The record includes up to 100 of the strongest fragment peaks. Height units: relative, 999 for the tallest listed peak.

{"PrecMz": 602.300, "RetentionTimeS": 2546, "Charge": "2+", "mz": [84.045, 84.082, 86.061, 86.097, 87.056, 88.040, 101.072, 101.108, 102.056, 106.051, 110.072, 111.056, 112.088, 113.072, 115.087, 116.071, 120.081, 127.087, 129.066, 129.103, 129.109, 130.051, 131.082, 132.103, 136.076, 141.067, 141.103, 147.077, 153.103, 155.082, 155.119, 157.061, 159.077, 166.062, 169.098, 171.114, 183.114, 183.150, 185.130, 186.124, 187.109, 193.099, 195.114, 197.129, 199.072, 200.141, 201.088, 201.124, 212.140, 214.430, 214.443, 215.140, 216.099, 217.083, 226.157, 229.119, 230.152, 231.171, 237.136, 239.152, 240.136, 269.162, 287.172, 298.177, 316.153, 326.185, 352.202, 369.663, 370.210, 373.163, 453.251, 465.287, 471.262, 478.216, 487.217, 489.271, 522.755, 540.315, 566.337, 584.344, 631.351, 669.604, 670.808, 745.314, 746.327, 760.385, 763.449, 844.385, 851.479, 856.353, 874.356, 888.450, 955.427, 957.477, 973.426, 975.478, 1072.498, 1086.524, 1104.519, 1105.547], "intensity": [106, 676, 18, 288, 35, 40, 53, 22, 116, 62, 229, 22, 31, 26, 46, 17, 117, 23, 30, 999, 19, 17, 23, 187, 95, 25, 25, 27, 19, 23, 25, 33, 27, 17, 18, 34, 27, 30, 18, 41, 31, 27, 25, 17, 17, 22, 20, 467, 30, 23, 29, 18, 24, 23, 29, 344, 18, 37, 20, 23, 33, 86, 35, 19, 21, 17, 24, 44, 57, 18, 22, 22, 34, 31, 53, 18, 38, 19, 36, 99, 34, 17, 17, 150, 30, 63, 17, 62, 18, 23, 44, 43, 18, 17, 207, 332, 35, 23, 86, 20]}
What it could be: {"VESQEREDVL": "98%"}
Chemical formula: C49H82N14O21 | Matched intensity: 38% | Protein's organism: Homo sapiens | Observed mass: 1202.585 Da
Matched peaks:
201.124: a2
229.119: b2
975.478: y8
86.097: imm. L/I
973.426: b8
132.103: y1
102.056: imm. E
84.045: imm. E-H2O
1104.519: y9
760.385: y6
487.217: b8²⁺
101.072: imm. Q
888.450: y7
88.040: imm. D
231.171: y2
1072.498: b9
631.351: y5
112.088: imm. R-NH3
478.216: b8-H2O²⁺
316.153: b3
955.427: b8-H2O
957.477: y8-H2O

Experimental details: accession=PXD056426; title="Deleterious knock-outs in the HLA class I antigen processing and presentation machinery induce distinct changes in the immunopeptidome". The sample is from Homo sapiens. Experimental condition: strain: HAP1; material: cultured cells; extract: HLA class I immunopeptides (W6/32 immunoprecipitation). The workflow contained no protease digestion step. Spectra were recorded on Q Exactive HF using HCD fragmentation.